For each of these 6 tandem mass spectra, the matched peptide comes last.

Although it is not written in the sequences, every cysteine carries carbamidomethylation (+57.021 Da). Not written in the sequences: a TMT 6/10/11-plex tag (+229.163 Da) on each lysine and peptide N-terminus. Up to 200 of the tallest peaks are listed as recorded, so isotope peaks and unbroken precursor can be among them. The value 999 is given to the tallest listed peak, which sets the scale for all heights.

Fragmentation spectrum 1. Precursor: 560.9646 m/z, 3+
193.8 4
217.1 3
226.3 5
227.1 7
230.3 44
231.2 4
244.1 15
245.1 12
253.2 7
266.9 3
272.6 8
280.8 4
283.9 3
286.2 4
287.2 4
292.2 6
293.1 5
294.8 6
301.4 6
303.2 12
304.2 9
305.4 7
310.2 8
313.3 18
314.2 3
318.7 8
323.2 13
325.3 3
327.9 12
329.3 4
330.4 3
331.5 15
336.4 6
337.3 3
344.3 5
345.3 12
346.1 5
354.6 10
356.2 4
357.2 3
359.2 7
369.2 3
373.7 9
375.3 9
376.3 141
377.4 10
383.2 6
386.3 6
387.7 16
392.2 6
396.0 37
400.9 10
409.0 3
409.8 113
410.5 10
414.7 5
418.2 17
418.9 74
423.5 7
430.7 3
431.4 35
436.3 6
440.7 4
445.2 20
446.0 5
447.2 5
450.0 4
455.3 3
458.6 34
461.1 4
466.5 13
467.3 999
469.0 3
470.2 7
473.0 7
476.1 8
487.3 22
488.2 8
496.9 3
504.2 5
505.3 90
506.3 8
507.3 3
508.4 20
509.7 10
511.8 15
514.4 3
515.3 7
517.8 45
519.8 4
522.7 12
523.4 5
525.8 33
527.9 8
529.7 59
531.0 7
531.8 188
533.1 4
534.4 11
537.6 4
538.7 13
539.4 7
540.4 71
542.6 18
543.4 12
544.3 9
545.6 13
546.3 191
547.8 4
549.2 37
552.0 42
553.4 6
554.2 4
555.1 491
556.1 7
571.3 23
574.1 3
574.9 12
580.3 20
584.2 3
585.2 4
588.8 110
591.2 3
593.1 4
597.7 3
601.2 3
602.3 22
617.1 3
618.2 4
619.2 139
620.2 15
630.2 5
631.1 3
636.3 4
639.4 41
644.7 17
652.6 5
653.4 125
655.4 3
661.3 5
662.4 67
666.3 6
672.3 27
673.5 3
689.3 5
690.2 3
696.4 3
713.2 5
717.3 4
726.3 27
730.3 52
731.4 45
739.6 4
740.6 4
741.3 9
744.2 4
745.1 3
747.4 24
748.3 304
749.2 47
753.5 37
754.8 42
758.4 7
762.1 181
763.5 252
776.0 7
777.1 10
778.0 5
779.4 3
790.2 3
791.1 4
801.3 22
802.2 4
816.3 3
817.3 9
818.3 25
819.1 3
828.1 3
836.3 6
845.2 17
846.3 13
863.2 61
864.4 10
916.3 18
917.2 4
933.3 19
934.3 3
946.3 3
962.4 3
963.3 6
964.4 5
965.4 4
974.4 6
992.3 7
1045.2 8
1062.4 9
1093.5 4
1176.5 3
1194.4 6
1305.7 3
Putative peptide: RTTTEDENEK
Est. probability: 99%
Other candidates: none close
Annotation:
m/z 376.3: y1
m/z 505.3: y2
m/z 619.2: y3
m/z 748.3: y4
m/z 863.2: y5
m/z 818.3: b5
m/z 409.8: b5²⁺
m/z 467.3: b6²⁺
m/z 531.8: b7²⁺
m/z 653.4: b9²⁺
m/z 602.3: y3-NH3
m/z 730.3: y4-H2O
m/z 639.4: y9-H2O²⁺
m/z 571.3: b3-NH3
m/z 672.3: b4-NH3
m/z 801.3: b5-NH3
m/z 588.8: b8²⁺ or y8-H2O²⁺
m/z 555.1: precursor-H2O³⁺
m/z 377.4: y1 isotope
m/z 506.3: y2 isotope
m/z 620.2: y3 isotope
m/z 749.2: y4 isotope
m/z 802.2: b5-NH3 isotope
m/z 819.1: b5 isotope
m/z 864.4: y5 isotope

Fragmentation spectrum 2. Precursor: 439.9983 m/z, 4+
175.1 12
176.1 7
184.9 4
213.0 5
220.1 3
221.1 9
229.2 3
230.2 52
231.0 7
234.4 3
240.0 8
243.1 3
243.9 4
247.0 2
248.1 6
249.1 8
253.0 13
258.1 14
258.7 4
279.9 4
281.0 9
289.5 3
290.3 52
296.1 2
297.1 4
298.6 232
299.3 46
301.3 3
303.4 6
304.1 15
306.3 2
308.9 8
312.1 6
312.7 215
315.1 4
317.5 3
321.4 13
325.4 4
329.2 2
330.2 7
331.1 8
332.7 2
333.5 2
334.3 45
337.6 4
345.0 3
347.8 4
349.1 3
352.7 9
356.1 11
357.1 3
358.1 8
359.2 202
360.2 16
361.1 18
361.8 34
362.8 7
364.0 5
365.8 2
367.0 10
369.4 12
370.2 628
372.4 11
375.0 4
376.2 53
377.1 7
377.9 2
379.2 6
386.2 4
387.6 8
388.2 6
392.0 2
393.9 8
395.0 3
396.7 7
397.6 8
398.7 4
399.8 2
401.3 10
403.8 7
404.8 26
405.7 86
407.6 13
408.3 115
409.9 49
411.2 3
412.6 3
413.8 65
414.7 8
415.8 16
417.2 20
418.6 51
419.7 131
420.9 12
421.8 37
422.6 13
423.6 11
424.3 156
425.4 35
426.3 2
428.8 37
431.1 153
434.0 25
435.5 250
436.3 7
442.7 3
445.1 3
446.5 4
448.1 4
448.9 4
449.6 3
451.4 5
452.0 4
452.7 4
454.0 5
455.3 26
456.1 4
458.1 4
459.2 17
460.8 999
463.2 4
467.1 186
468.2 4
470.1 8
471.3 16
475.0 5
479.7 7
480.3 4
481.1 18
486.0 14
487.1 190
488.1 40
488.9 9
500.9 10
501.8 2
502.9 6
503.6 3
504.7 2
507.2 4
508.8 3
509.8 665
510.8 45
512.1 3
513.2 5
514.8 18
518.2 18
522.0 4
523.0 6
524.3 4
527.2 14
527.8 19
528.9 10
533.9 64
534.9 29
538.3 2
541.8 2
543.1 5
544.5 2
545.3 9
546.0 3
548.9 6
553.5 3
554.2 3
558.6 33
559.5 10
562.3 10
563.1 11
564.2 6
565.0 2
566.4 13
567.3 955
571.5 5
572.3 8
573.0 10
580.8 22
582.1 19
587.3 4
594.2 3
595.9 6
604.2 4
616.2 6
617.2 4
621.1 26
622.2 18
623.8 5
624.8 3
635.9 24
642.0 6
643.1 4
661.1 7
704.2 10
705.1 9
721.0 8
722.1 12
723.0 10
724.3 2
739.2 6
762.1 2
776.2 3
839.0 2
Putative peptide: EQHDVTNATRK
Est. probability: 99%
Other candidates: none close
Annotation:
m/z 376.2: y1
m/z 409.9: y5²⁺
m/z 460.8: y6²⁺
m/z 509.8: y7²⁺
m/z 567.3: y8²⁺
m/z 635.9: y9²⁺
m/z 424.3: y9³⁺
m/z 467.1: y10³⁺
m/z 359.2: b1
m/z 487.1: b2
m/z 312.7: b3²⁺
m/z 370.2: b4²⁺
m/z 419.7: b5²⁺
m/z 435.5: precursor-H2O⁴⁺
m/z 360.2: b1 isotope
m/z 377.1: y1 isotope
m/z 488.1: b2 isotope

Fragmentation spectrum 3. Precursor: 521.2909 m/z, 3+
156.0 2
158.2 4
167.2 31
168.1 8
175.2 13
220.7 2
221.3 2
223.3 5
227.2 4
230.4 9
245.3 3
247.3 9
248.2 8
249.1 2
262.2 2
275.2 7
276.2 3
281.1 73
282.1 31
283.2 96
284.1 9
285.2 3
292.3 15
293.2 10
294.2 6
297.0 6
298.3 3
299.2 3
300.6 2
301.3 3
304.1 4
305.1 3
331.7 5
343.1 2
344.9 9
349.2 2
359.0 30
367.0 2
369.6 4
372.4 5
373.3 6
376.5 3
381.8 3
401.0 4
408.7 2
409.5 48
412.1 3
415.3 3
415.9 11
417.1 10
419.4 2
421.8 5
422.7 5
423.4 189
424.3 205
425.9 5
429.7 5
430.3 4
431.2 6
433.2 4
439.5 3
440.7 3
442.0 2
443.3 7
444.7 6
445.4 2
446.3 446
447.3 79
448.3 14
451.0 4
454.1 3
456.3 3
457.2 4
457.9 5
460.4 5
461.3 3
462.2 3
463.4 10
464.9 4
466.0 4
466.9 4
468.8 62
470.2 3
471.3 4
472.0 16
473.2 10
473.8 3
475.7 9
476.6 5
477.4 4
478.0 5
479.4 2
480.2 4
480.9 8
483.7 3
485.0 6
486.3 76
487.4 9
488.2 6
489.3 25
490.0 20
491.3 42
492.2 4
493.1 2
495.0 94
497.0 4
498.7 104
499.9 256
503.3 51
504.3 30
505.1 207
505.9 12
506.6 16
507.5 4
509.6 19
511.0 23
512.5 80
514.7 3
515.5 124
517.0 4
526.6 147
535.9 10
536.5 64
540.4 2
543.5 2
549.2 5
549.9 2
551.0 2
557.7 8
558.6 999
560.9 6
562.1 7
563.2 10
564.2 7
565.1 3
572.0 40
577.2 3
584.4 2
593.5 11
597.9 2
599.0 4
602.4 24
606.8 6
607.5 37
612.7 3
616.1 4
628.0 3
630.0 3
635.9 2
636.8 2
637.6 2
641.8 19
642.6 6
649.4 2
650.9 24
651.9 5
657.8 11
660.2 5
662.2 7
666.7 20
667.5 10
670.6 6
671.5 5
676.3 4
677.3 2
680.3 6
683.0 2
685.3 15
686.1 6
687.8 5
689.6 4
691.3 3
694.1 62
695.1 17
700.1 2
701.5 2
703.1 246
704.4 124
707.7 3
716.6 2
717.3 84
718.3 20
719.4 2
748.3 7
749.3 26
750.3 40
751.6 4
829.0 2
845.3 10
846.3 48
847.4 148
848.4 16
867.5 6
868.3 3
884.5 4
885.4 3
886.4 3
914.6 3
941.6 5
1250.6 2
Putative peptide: EKEPEAASSR
Est. probability: 90%
Other candidates: none close
Annotation:
m/z 491.3: y5
m/z 717.3: y7
m/z 846.3: y8
m/z 423.4: b3²⁺
m/z 536.5: b5²⁺
m/z 572.0: b6²⁺
m/z 607.5: b7²⁺
m/z 650.9: b8²⁺
m/z 515.5: precursor-H2O³⁺
m/z 492.2: y5 isotope
m/z 718.3: y7 isotope

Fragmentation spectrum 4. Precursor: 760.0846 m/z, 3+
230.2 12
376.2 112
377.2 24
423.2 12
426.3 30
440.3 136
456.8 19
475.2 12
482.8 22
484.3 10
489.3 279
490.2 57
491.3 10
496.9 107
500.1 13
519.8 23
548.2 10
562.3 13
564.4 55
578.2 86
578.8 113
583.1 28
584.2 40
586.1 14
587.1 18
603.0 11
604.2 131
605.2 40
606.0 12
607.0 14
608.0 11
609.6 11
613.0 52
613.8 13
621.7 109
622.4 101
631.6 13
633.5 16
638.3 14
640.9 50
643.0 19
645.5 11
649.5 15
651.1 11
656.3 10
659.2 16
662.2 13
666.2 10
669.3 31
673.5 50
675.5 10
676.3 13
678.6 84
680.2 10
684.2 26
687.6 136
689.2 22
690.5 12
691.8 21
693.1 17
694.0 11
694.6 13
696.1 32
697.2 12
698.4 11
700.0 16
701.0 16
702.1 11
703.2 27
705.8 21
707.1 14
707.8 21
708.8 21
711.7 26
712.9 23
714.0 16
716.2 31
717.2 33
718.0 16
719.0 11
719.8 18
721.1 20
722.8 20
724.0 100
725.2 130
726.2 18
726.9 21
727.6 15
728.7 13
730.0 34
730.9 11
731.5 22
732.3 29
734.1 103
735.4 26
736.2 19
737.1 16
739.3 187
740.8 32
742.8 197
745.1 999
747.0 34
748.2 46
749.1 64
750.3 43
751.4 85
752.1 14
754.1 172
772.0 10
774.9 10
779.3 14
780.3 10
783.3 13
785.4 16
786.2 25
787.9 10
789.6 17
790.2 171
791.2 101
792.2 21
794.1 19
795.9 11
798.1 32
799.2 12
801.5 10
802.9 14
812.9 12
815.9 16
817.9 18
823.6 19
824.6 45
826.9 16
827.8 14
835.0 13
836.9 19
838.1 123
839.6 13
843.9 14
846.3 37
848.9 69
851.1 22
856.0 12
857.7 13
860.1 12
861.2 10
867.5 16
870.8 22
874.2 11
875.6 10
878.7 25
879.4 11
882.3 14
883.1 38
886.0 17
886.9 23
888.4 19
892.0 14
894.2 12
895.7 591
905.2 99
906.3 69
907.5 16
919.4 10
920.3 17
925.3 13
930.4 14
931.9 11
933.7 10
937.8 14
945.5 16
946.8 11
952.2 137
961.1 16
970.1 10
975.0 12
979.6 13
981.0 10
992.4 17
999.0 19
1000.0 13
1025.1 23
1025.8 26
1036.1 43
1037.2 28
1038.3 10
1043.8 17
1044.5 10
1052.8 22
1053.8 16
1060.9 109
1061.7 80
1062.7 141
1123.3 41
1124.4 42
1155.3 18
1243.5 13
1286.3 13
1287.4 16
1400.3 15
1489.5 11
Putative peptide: KYELYSMDWDLK
Est. probability: 99%
Other candidates: none close
Annotation:
m/z 376.2: y1
m/z 489.3: y2
m/z 604.2: y3
m/z 790.2: y4
m/z 905.2: y5
m/z 1123.3: y7
m/z 846.3: y11²⁺
m/z 440.3: b3²⁺
m/z 496.9: b4²⁺
m/z 578.2: b5²⁺
m/z 621.7: b6²⁺
m/z 687.6: b7²⁺
m/z 745.1: b8²⁺
m/z 838.1: b9²⁺
m/z 895.7: b10²⁺
m/z 952.2: b11²⁺
m/z 732.3: b2-H2O
m/z 678.6: b7-H2O²⁺ or b7-NH3²⁺
m/z 754.1: precursor-H2O³⁺
m/z 377.2: y1 isotope
m/z 490.2: y2 isotope
m/z 605.2: y3 isotope
m/z 791.2: y4 isotope
m/z 906.3: y5 isotope

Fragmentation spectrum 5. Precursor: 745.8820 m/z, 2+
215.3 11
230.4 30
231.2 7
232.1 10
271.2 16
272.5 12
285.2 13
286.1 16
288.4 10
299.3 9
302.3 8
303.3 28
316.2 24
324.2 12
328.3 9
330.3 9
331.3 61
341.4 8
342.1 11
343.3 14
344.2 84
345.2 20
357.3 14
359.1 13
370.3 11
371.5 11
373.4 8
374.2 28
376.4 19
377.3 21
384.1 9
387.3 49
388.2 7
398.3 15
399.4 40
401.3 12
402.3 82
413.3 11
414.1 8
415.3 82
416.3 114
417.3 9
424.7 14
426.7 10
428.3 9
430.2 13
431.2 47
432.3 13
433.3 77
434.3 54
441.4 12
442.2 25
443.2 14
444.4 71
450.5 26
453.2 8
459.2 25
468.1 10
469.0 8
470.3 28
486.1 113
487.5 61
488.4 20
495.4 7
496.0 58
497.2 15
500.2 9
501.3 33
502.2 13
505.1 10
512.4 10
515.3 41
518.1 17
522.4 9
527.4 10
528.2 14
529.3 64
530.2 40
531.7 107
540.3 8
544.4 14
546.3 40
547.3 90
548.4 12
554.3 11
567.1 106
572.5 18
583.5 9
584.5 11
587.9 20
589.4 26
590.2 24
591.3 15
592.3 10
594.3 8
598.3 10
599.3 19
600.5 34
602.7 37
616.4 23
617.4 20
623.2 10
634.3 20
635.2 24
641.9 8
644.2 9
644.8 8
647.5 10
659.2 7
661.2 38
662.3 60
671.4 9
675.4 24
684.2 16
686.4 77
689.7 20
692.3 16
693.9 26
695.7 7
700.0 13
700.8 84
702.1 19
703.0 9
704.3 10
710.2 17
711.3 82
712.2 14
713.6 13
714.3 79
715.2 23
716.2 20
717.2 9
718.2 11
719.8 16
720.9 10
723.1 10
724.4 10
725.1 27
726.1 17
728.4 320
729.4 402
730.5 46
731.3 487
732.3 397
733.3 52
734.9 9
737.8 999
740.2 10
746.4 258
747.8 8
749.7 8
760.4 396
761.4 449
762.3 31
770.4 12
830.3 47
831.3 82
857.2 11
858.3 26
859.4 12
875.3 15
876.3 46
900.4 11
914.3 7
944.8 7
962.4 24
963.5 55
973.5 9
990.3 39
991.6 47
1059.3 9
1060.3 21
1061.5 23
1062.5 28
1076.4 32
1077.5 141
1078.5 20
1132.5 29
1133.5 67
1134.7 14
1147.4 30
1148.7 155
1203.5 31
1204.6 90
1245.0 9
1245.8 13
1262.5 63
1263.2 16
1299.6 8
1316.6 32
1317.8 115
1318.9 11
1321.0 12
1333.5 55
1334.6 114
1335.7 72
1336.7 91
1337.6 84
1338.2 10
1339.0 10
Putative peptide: NANSDVCAAALR
Est. probability: 99%
Other candidates: none close
Annotation:
m/z 661.2: y6
m/z 760.4: y7
m/z 1076.4: y10
m/z 1147.4: y11
m/z 344.2: b1
m/z 415.3: b2
m/z 529.3: b3
m/z 616.4: b4
m/z 731.3: b5
m/z 830.3: b6
m/z 990.3: b7
m/z 1061.5: b8
m/z 1132.5: b9
m/z 1203.5: b10
m/z 1316.6: b11
m/z 714.3: b5-NH3
m/z 316.2: a1
m/z 387.3: a2
m/z 737.8: precursor-NH3²⁺
m/z 715.2: b5-NH3 isotope

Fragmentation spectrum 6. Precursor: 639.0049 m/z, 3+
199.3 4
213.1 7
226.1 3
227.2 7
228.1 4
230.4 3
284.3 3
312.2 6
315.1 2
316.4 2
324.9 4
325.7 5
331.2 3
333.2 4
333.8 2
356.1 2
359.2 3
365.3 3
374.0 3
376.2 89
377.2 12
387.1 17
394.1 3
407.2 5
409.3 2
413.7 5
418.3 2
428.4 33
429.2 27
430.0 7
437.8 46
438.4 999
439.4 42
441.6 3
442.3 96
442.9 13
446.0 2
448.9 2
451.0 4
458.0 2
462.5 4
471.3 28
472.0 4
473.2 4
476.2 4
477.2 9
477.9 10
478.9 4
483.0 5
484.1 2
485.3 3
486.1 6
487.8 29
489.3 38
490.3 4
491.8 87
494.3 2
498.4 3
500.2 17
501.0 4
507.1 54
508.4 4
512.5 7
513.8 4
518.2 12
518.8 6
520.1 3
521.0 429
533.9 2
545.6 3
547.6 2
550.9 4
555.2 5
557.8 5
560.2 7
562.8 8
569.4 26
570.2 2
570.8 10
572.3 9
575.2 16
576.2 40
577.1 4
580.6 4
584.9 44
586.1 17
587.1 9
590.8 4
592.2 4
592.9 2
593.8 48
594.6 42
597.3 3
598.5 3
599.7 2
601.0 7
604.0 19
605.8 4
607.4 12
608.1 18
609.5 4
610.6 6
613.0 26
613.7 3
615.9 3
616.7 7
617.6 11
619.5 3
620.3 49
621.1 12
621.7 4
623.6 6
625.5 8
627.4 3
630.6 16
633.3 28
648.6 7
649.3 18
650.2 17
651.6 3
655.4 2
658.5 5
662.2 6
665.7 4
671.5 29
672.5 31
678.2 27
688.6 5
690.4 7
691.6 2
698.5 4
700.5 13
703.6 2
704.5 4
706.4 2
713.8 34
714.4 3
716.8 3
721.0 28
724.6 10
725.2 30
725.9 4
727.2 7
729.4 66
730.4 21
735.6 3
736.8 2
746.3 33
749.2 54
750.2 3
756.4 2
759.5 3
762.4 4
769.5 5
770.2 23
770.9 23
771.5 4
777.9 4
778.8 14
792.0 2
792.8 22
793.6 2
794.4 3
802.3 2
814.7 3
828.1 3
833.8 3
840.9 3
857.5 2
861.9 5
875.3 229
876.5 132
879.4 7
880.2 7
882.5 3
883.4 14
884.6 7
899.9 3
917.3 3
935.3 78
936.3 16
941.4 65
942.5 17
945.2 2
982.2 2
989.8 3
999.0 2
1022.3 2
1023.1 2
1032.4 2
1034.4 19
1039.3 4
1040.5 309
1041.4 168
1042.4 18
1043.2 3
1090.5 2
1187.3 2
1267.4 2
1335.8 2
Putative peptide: AGAQGDPDVPECLK
Est. probability: 99%
Other candidates: none close
Annotation:
m/z 376.2: y1
m/z 489.3: y2
m/z 875.3: y5
m/z 438.4: y5²⁺
m/z 487.8: y6²⁺
m/z 593.8: y8²⁺
m/z 729.4: b6
m/z 941.4: b8
m/z 1040.5: b9
m/z 521.0: b9²⁺
m/z 569.4: b10²⁺
m/z 713.8: b12²⁺
m/z 584.9: y8-H2O²⁺
m/z 377.2: y1 isotope
m/z 490.3: y2 isotope
m/z 730.4: b6 isotope
m/z 876.5: y5 isotope
m/z 942.5: b8 isotope
m/z 1041.4: b9 isotope

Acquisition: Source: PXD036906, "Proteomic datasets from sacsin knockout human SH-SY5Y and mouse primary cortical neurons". Sample source (organism): Mus musculus. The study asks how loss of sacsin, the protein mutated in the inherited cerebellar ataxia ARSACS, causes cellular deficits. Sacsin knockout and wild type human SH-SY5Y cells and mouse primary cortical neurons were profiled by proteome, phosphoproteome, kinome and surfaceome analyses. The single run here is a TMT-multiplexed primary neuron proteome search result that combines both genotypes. The enzyme used for digestion was trypsin. For these spectra the fragmentation method was CID. The fragment scans are low resolution (about ±0.5 m/z).